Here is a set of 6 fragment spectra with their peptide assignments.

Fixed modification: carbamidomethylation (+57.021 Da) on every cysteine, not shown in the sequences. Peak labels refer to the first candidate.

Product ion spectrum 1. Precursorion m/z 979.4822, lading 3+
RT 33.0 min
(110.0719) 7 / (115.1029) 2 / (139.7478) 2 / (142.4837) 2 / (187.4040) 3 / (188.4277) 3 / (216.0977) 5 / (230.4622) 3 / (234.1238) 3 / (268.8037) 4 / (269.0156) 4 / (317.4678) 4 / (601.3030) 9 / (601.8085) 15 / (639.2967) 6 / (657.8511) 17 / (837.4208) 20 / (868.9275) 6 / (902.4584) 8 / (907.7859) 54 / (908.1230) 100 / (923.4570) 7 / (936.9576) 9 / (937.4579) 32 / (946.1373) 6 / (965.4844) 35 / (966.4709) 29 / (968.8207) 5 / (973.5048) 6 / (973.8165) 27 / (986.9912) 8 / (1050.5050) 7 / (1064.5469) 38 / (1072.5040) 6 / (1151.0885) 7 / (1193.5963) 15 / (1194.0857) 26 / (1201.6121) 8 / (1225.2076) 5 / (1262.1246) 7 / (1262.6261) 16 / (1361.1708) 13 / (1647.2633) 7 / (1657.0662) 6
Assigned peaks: 837.4208 -> y8, 965.4844 -> y9 +Q, 1064.5469 -> y10 +V, 1201.6121 -> y11 +H, 601.3030 -> y11++, 657.8511 -> y12++ +L, 937.4579 -> y17++, 1193.5963 -> y22++, 1262.1246 -> y23++ +H, 1361.1708 -> y25++ +PT, 907.7859 -> y25+++, 216.0977 -> b2 +TN, 966.4709 -> b9, 936.9576 -> b17++, 1050.5050 -> b19++ +VQ, 973.8165 -> precursor-NH3+++, 110.0719 -> immonium H, 908.1230 -> y25+++ isotope, 1262.6261 -> y23++ isotope
Likeliest peptide: TNPTHSATRPQQTSDLHVQGNSSGIFR (highly likely, 90%)
Molecular formula: C122H194N42O43
Precursor mass error: -1.3 ppm
Bonds covered: 10 of 26
Order not fixed by the main ion series: T1-N2, P3-T4, S6-R9, Q11-D15, G20-R27

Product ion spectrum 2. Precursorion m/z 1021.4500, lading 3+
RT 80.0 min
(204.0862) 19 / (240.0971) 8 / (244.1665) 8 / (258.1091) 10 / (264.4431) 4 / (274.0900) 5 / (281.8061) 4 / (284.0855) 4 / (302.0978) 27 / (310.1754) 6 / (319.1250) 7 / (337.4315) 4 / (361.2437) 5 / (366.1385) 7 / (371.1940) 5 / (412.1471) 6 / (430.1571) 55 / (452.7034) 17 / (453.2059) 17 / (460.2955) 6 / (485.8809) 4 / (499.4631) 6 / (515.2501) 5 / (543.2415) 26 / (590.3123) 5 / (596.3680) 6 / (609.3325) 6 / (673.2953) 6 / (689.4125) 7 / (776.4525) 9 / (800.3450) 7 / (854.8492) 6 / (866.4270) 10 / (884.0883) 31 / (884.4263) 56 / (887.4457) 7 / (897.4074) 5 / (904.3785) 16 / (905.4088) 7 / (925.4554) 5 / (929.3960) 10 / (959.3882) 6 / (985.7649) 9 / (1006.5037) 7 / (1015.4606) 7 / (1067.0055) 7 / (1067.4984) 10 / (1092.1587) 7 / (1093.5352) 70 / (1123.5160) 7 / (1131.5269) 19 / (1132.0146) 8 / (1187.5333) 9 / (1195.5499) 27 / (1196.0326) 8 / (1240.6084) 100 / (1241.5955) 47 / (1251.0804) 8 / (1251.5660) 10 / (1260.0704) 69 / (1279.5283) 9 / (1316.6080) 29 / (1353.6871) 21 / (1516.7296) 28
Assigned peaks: 361.2437 -> y3 +TIK, 689.4125 -> y6 +SQL, 776.4525 -> y7 +S, 1006.5037 -> y9 +DD, 1093.5352 -> y10 +S, 1240.6084 -> y11 +F, 1353.6871 -> y12 +I, 1516.7296 -> y13 +Y, 887.4457 -> y15++ +EK, 1067.0055 -> y18++ +EDD, 1131.5269 -> y19++ +E, 1195.5499 -> y20++ +Q, 1260.0704 -> y21++ +E, 1316.6080 -> y22++ +I, 302.0978 -> b3 +DGE, 430.1571 -> b4 +Q, 543.2415 -> b5 +I, 800.3450 -> b7 +EQ, 929.3960 -> b8 +E, 854.8492 -> b14++, 1251.0804 -> y21-H2O++, 1251.5660 -> y21-NH3++, 284.0855 -> b3-H2O, 412.1471 -> b4-H2O, 515.2501 -> a5, 1015.4606 -> precursor-NH3+++, 240.0971 -> int(EQ-H2O), 258.1091 -> int(EQ), 371.1940 -> int(EQI), 1067.4984 -> y18++ isotope
Likeliest peptide: DGEQIEQEEDDEKYIFSDDSSQLTIK as its M+1 isotope (highly likely, 90%)
Molecular formula: C129H197N31O55
Bonds covered: 15 of 25
Order not fixed by the main ion series: D1-E3, E9-D11, E12-K13, S21-L23, T24-K26

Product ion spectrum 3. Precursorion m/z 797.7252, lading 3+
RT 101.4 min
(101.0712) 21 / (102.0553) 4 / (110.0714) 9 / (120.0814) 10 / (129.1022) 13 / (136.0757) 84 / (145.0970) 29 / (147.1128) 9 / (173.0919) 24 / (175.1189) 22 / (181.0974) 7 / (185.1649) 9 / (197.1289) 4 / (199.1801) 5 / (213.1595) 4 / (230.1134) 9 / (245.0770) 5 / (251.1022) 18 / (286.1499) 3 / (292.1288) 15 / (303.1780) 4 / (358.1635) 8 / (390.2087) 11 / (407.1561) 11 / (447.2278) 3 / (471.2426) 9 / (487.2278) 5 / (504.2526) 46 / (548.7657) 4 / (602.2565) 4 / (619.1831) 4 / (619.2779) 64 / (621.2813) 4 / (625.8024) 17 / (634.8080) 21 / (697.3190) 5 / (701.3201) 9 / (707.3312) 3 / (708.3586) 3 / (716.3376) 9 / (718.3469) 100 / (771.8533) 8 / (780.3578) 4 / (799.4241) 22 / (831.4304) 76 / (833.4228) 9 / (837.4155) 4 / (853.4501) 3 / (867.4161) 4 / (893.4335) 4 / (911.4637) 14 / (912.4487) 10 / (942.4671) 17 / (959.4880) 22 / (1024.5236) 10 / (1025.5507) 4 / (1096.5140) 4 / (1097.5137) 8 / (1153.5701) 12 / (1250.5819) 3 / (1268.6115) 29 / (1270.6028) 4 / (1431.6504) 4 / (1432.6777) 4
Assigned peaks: 175.1189 -> y1 +R, 303.1780 -> y2 +Q, 390.2087 -> y3 +S, 504.2526 -> y4 +N, 619.2779 -> y5 +D, 718.3469 -> y6 +V, 831.4304 -> y7 +I, 959.4880 -> y8 +Q, 173.0919 -> b2 +TA, 697.3190 -> b7, 911.4637 -> b9 +TL, 1153.5701 -> b11 +LE, 1268.6115 -> b12 +D, 634.8080 -> b12++, 716.3376 -> b13++ +Y, 780.3578 -> b14++ +Q, 286.1499 -> y2-NH3, 487.2278 -> y4-NH3, 602.2565 -> y5-NH3, 701.3201 -> y6-NH3, 942.4671 -> y8-NH3, 471.2426 -> y8-H2O++, 893.4335 -> b9-H2O, 447.2278 -> b9-H2O++, 1250.5819 -> b12-H2O, 625.8024 -> b12-H2O++, 707.3312 -> b13-H2O++, 771.8533 -> b14-NH3++, 145.0970 -> a2, 185.1649 -> int(IV-CO), 213.1595 -> int(IV), 230.1134 -> int(TQ), 245.0770 -> int(ED), 292.1288 -> int(YQ), 407.1561 -> int(DYQ), 101.0712 -> immonium Q, 102.0553 -> immonium E, 110.0714 -> immonium H, 136.0757 -> immonium Y
Likeliest peptide: TATQTGHTLLEDYQIVDNSQR as its M+1 isotope (highly likely, 90%)
Molecular formula: C100H160N30O38
Bonds covered: 13 of 20
Order not fixed by the main ion series: T1-A2, T3-H7, T8-L9, L10-E11

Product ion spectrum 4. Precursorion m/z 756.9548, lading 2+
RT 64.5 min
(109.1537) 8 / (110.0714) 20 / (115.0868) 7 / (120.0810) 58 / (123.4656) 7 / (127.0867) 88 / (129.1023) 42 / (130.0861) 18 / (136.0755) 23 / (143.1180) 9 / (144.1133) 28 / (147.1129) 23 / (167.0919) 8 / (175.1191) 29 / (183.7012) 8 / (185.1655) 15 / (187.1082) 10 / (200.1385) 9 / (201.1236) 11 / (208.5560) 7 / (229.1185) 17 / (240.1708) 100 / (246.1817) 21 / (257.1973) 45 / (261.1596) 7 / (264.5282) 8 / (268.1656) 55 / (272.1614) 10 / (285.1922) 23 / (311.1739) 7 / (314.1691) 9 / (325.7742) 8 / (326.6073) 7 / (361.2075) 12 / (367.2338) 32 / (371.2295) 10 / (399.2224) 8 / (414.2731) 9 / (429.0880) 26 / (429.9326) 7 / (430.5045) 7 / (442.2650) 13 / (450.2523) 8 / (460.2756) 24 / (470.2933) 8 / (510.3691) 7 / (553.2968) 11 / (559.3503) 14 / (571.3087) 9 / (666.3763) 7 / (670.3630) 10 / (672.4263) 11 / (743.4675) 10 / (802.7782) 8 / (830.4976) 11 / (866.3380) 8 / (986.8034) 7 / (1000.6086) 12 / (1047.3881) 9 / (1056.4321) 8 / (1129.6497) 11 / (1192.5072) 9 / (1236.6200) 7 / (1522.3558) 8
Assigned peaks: 147.1129 -> y1 +K, 246.1817 -> y2 +V, 361.2075 -> y3 +D, 460.2756 -> y4 +V, 559.3503 -> y5 +V, 672.4263 -> y6 +L, 743.4675 -> y7 +A, 830.4976 -> y8 +S, 1000.6086 -> y10 +GL, 1129.6497 -> y11 +E, 285.1922 -> b2 +(carb)-KL, 129.1023 -> y1-H2O, 130.0861 -> y1-NH3, 442.2650 -> y4-H2O, 268.1656 -> b2-NH3, 367.2338 -> b3-NH3, 553.2968 -> b5-NH3, 666.3763 -> b6-NH3, 144.1133 -> a1, 257.1973 -> a2, 272.1614 -> int(LSA), 314.1691 -> int(VVD), 371.2295 -> int(SALV), 399.2224 -> int(LVEG)
Likeliest peptide: (carb)-KLVEGLSALVVDVK (highly likely, 95%)
Molecular formula: C68H121N17O21
Precursor mass error: +1.8 ppm
Bonds covered: 11 of 13
Order not fixed by the main ion series: K1-L2, G5-L6

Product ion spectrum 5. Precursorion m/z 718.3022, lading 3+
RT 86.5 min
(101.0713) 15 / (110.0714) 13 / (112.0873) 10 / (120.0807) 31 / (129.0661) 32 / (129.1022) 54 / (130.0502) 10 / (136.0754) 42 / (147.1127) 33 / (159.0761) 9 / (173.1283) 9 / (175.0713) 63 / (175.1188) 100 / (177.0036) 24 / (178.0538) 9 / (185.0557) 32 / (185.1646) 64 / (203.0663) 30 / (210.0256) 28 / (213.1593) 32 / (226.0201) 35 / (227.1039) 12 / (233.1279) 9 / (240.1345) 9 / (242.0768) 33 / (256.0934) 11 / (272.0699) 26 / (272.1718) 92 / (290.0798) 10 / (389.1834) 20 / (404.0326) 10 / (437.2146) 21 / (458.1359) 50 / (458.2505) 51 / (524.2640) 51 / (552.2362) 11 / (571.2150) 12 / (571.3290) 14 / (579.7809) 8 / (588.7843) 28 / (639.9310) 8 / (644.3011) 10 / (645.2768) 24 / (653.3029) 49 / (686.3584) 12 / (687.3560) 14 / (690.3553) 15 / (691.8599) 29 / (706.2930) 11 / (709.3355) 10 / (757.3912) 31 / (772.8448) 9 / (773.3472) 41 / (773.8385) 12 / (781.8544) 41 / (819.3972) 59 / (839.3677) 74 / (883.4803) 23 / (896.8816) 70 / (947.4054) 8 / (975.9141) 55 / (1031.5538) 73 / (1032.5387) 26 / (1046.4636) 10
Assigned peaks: 175.1188 -> y1 +R, 437.2146 -> y3 +FD, 552.2362 -> y4 +D, 524.2640 -> y8++, 588.7843 -> y9++ +E, 653.3029 -> y10++ +E, 781.8544 -> y12++ +QE, 839.3677 -> y13++ +D, 896.8816 -> y14++ +D, 947.4054 -> y15++ +T, 975.9141 -> y16++ +G, 203.0663 -> b2 +DS, 579.7809 -> y9-H2O++, 644.3011 -> y10-H2O++, 772.8448 -> y12-H2O++, 773.3472 -> y12-NH3++, 185.0557 -> b2-H2O, 242.0768 -> b3-H2O, 175.0713 -> a2, 159.0761 -> int(GT), 227.1039 -> int(EP), 101.0713 -> immonium Q, 112.0873 -> immonium R-NH3, 120.0807 -> immonium F
Likeliest peptide: DSGTDDQEEEPLERDFDR (almost certain, 99%)
Molecular formula: C86H129N25O40
Precursor mass error: +0.9 ppm
Bonds covered: 11 of 17
Order not fixed by the main ion series: D1-S2, Q7-E8, P11-R14, F16-D17

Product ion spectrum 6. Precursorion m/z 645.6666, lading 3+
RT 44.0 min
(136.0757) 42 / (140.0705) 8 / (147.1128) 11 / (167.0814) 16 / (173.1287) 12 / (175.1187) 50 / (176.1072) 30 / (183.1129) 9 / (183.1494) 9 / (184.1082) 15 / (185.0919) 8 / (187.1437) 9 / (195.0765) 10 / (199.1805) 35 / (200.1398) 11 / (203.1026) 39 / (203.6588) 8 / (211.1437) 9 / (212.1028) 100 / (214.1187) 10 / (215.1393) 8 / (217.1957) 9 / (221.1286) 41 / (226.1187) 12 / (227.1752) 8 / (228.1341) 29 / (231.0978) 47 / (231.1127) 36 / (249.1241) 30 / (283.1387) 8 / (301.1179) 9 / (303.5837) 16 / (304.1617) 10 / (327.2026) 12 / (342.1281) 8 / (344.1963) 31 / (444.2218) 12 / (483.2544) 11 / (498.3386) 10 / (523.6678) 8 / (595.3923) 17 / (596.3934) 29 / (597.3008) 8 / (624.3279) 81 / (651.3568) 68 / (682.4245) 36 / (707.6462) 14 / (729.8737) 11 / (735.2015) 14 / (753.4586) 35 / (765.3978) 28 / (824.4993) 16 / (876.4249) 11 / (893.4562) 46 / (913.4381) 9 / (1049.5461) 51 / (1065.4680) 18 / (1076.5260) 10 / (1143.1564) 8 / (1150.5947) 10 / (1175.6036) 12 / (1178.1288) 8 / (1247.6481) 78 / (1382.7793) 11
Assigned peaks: 175.1187 -> y1 +R, 304.1617 -> y2 +E, 651.3568 -> y5 +PHI, 765.3978 -> y6 +N, 893.4562 -> y7 +Q, 1049.5461 -> y9 +GV, 1150.5947 -> y10 +T, 1247.6481 -> y11 +P, 624.3279 -> y11++, 729.8737 -> y13++ +PN, 249.1241 -> b2 +FT, 876.4249 -> y7-NH3, 231.1127 -> b2-H2O, 344.1963 -> b3-H2O, 221.1286 -> a2, 184.1082 -> int(NP-CO), 187.1437 -> int(TL-CO), 200.1398 -> int(LN-CO), 212.1028 -> int(NP), 215.1393 -> int(TL), 228.1341 -> int(LN), 483.2544 -> int(PTGVQ), 597.3008 -> int(PTGVQN)
Likeliest peptide: FTLNPNPTGVQNPHIER as its M+1 isotope (highly likely, 90%)
Molecular formula: C85H132N26O26
Bonds covered: 10 of 16
Order not fixed by the main ion series: F1-T2, L3-N4, P5-N6, G9-V10, P13-I15

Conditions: This one is from Homo sapiens. The protease used was trypsin. Precursor fragmentation: HCD.